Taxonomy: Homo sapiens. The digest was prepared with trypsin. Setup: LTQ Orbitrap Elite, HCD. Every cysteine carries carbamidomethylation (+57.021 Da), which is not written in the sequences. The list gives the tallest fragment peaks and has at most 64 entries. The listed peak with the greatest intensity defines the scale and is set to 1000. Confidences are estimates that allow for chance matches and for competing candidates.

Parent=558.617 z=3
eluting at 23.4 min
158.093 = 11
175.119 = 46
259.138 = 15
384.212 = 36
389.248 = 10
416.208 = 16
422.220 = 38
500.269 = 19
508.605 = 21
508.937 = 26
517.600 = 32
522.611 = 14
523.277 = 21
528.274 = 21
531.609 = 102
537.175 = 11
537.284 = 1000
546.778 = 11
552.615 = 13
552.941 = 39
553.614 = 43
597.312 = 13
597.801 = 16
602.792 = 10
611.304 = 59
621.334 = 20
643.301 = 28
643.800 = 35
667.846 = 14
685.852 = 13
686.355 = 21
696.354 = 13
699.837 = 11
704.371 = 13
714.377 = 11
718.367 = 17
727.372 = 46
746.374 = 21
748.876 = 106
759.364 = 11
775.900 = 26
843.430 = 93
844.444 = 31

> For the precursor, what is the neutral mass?
1672.829 Da [(m/z − 1.00728) × 3].

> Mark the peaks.
175.119 y1, 389.248 y3, 746.374 y7, 843.430 y8, 422.220 y8^2, 500.269 y9^2, 621.334 y11^2, 685.852 y12^2, 759.364 y13^2, 416.208 b6^2, 643.301 b11^2, 699.837 b12^2, 158.093 y1-NH3, 259.138 y2-NH3, 727.372 y13-CH4SO^2, 537.284 parent-CH4SO^3, 552.615 parent-H2O^3, 552.941 parent-NH3^3, 643.800 b11^2 iso1, 686.355 y12^2 iso1

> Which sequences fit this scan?
  RM[+15.9949]ELERPGGNEITR (0.99)

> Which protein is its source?
Fibrinogen alpha chain (FGA, P02671), residues 258 to 271.